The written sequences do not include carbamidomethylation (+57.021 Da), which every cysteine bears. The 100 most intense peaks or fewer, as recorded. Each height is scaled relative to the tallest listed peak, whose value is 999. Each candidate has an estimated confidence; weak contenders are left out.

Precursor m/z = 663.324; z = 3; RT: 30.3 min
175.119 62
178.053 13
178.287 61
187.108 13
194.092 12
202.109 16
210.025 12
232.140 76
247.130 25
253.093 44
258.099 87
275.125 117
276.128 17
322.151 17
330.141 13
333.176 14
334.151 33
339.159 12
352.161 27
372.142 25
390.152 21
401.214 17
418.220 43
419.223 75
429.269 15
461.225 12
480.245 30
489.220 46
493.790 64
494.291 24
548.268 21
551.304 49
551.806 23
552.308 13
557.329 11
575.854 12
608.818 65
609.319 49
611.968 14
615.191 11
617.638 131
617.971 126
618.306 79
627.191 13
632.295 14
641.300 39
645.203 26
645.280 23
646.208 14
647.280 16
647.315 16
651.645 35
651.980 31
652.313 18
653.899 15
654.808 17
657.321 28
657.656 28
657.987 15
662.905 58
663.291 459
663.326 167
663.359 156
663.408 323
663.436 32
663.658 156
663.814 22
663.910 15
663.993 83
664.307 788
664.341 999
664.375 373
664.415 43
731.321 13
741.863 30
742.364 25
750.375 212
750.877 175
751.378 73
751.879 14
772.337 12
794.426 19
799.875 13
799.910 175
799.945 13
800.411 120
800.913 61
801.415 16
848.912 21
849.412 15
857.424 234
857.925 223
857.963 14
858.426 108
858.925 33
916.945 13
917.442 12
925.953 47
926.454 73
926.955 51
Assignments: y1 = 175.119, a2 = 247.130, internal-HD = 253.093, b2 = 275.125, b2 isotope = 276.128, internal-HDV = 352.161, b3-18 = 372.142, b3 = 390.152, y7^2 = 429.269, a4 = 461.225, b4 = 489.220, y8^2 = 493.790, y8^2 isotope = 494.291, y9^2 = 551.304, y9^2 isotope = 551.806, y9^2 2nd isotope = 552.308, y10^2 = 608.818, y10^2 isotope = 609.319, y16^3 = 617.638, y16^3 isotope = 617.971, y16^3 2nd isotope = 618.306, p^3 = 663.326, y13-17^2 = 741.863, y13-17^2 isotope = 742.364, y13^2 = 750.375, y13^2 isotope = 750.877, y13^2 2nd isotope = 751.378, y13^2 3rd isotope = 751.879, b7 = 772.337, y14^2 = 799.910, y14^2 isotope = 800.411, y14^2 2nd isotope = 800.913, y14^2 3rd isotope = 801.415, y15-17^2 = 848.912, y15-17^2 isotope = 849.412, y15^2 = 857.424, y15^2 isotope = 857.925, y15^2 2nd isotope = 858.426, y15^2 3rd isotope = 858.925, y16-18^2 = 916.945, y16-18^2 isotope = 917.442, y16^2 = 925.953, y16^2 isotope = 926.454, y16^2 2nd isotope = 926.955
Match: HHDVPADDDETQALLRR
Match confidence: secure, 99%
Modified residues: none | Elemental formula: C82H130N28O30 | Calculated monoisotopic mass: 1986.9508 Da | Intensity explained: 39% | Backbone bonds with an ion: 9 of 16 | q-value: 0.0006 | Taxon: Escherichia coli | Measured neutral mass: 1986.950 Da | Order not shown by the fragments: P5-D7, T11-R16

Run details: Organism: Escherichia coli. Conditions of this sample: run type: fraction series; strain: K12; material: affinity pull-down eluate from cell lysate; genotype: SPA-tagged rpoB; treatment: anti-FLAG pull-down, bait RpoB; extract: sulfo-SDA crosslinked tryptic peptides, peptide size exclusion fraction; fraction: SEC fraction 10. Peptides were generated by digestion with trypsin. Instrument = Orbitrap Fusion Lumos.